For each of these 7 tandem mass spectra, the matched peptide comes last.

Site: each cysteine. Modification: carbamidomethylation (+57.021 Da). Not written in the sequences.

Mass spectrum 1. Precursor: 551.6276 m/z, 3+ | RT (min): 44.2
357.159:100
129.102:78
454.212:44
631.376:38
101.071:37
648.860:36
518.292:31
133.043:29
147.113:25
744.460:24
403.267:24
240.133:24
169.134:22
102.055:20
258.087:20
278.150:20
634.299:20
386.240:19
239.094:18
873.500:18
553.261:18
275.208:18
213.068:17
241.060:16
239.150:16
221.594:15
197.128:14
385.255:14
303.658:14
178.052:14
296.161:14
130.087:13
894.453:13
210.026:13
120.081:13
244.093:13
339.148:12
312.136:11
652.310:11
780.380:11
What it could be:
#1 CPVPPTQELLDQKK | confident
What each peak is: 147.113 [y1] | 275.208 [y2] | 403.267 [y3] | 518.292 [y4] | 631.376 [y5] | 744.460 [y6] | 873.500 [y7] | 648.860 [y11++] | 258.087 [b2] | 357.159 [b3] | 454.212 [b4] | 652.310 [b6] | 129.102 [y1-H2O] | 130.087 [y1-NH3] | 385.255 [y3-H2O] | 386.240 [y3-NH3] | 339.148 [b3-H2O] | 634.299 [b6-H2O] | 133.043 [a1] | 169.134 [internal PV-CO] | 197.128 [internal PV] | 244.093 [internal DQ] | 278.150 [internal PPT-H2O] | 296.161 [internal PPT] | 553.261 [internal PPTQE] | 101.071 [Imm-Q] | 102.055 [Imm-E]

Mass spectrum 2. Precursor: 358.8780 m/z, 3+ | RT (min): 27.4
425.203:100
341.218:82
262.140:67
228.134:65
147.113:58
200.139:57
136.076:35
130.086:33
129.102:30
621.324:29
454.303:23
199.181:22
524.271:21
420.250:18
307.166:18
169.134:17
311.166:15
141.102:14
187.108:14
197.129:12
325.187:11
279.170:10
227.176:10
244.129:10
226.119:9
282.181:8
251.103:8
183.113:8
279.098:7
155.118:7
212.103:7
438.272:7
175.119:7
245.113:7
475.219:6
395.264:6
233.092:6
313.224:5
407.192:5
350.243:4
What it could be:
#1 NIILPVYDK | confident
What each peak is: 147.113 [y1] | 262.140 [y2] | 425.203 [y3] | 524.271 [y4] | 621.324 [y5] | 311.166 [y5++] | 228.134 [b2] | 341.218 [b3] | 454.303 [b4] | 129.102 [y1-H2O] | 130.086 [y1-NH3] | 244.129 [y2-H2O] | 245.113 [y2-NH3] | 407.192 [y3-H2O] | 200.139 [a2] | 313.224 [a3] | 169.134 [internal PV-CO] | 197.129 [internal PV] | 199.181 [internal II-CO] | 227.176 [internal II] | 251.103 [internal YD-CO] | 279.098 [internal YD] | 475.219 [internal PVYD] | 136.076 [Imm-Y]

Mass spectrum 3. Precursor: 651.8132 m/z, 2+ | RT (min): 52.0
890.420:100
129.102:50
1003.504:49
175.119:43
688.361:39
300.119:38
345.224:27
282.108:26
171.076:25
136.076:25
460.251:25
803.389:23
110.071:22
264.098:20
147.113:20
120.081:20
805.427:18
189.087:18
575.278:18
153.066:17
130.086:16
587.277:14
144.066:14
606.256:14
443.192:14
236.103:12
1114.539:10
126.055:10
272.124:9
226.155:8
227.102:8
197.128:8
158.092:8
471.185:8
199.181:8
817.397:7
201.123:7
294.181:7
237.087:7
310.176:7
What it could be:
#1 (ac)-EQISDIDDAVR | confident
What each peak is: 175.119 [y1] | 345.224 [y3] | 460.251 [y4] | 575.278 [y5] | 688.361 [y6] | 803.389 [y7] | 890.420 [y8] | 1003.504 [y9] | 300.119 [b2] | 158.092 [y1-NH3] | 1114.539 [y10-NH3] | 282.108 [b2-H2O] | 144.066 [a1] | 272.124 [a2] | 201.123 [internal IS]

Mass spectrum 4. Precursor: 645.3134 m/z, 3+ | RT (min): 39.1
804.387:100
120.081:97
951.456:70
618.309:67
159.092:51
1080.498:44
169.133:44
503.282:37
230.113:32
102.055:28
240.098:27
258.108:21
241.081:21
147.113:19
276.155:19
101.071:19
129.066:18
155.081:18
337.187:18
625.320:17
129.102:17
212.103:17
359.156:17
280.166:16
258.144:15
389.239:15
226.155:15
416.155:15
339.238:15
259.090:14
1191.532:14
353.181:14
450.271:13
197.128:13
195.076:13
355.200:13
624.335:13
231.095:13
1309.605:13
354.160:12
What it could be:
#1 EQLGPVTQEFWDNLEK via the M+1 peak | probable
What each peak is: 147.113 [y1] | 276.155 [y2] | 389.239 [y3] | 503.282 [y4] | 618.309 [y5] | 804.387 [y6] | 951.456 [y7] | 1080.498 [y8] | 1309.605 [y10] | 258.108 [b2] | 624.335 [b6] | 129.102 [y1-H2O] | 258.144 [y2-H2O] | 1191.532 [y9-NH3] | 240.098 [b2-H2O] | 241.081 [b2-NH3] | 353.181 [b3-H2O] | 102.055 [a1] | 230.113 [a2] | 155.081 [internal GP] | 169.133 [internal PV-CO] | 197.128 [internal PV] | 355.200 [internal GPVT] | 359.156 [internal TQE] | 416.155 [internal WDN] | 101.071 [Imm-Q] | 120.081 [Imm-F] | 159.092 [Imm-W]

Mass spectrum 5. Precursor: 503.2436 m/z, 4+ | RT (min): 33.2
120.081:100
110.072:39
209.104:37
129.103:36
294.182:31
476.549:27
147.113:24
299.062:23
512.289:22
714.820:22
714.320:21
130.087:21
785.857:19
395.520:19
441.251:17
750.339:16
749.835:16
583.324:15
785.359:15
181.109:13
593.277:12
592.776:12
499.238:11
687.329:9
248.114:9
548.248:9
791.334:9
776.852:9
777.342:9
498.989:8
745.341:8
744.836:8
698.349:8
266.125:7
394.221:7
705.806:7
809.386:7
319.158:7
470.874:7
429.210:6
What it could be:
#1 HAGKQDFREDQDAAFFK | confident
What each peak is: 147.113 [y1] | 294.182 [y2] | 441.251 [y3] | 512.289 [y4] | 583.324 [y5] | 698.349 [y6] | 687.329 [y11++] | 744.836 [y12++] | 209.104 [b2] | 266.125 [b3] | 394.221 [b4] | 319.158 [b6++] | 592.776 [b10++] | 395.520 [b10+++] | 714.320 [b12++] | 476.549 [b12+++] | 749.835 [b13++] | 785.359 [b14++] | 129.103 [y1-H2O] | 130.087 [y1-NH3] | 809.386 [y7-NH3] | 248.114 [b3-H2O] | 705.806 [b12-NH3++] | 181.109 [a2] | 498.989 [precursor-NH3++++] | 429.210 [internal GKQD] | 548.248 [internal DFRE] | 110.072 [Imm-H] | 120.081 [Imm-F] | 499.238 [precursor-NH3++++ isotope] | 593.277 [b10++ isotope] | 714.820 [b12++ isotope] | 745.341 [y12++ isotope] | 750.339 [b13++ isotope] | 785.857 [b14++ isotope]

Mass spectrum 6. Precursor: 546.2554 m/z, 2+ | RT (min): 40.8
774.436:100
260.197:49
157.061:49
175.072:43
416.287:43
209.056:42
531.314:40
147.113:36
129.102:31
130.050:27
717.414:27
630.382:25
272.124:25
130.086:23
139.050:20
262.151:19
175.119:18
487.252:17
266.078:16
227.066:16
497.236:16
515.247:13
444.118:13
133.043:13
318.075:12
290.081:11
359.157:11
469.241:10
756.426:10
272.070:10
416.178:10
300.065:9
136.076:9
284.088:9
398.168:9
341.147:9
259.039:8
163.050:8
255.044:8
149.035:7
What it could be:
#1 (ac)-DCGSVDGVIK | confident
What each peak is: 147.113 [y1] | 260.197 [y2] | 416.287 [y4] | 531.314 [y5] | 630.382 [y6] | 717.414 [y7] | 774.436 [y8] | 318.075 [b2] | 129.102 [y1-H2O] | 130.086 [y1-NH3] | 756.426 [y8-H2O] | 300.065 [b2-H2O] | 444.118 [b4-H2O] | 130.050 [a1] | 290.081 [a2] | 272.124 [internal VDG] | 359.157 [internal GSVD] | 133.043 [Imm-C(cam)]

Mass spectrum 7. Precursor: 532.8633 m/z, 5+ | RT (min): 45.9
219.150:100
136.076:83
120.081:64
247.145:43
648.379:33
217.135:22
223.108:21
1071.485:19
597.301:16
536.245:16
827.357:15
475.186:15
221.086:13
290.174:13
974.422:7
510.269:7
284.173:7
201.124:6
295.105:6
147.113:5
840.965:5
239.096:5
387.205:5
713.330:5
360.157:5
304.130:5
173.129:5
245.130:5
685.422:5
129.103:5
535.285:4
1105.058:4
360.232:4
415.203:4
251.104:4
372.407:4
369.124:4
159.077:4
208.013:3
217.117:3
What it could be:
#1 FVLSGNLHGGSVVASYPFDDSPEHK via the M+1 peak | probable
What each peak is: 147.113 [y1] | 284.173 [y2] | 510.269 [y4] | 597.301 [y5] | 827.357 [y7] | 974.422 [y8] | 1071.485 [y9] | 536.245 [y9++] | 247.145 [b2] | 360.232 [b3] | 129.103 [y1-H2O] | 219.150 [a2] | 159.077 [internal AS] | 173.129 [internal LS-CO] | 201.124 [internal LS] | 217.135 [internal PF-CO] | 223.108 [internal SY-CO] | 245.130 [internal PF] | 251.104 [internal SY] | 360.157 [internal PFD] | 475.186 [internal PFDD] | 120.081 [Imm-F] | 136.076 [Imm-Y]

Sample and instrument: The sample was taken from Homo sapiens. Proteolysis: trypsin. Fragmentation was done with HCD.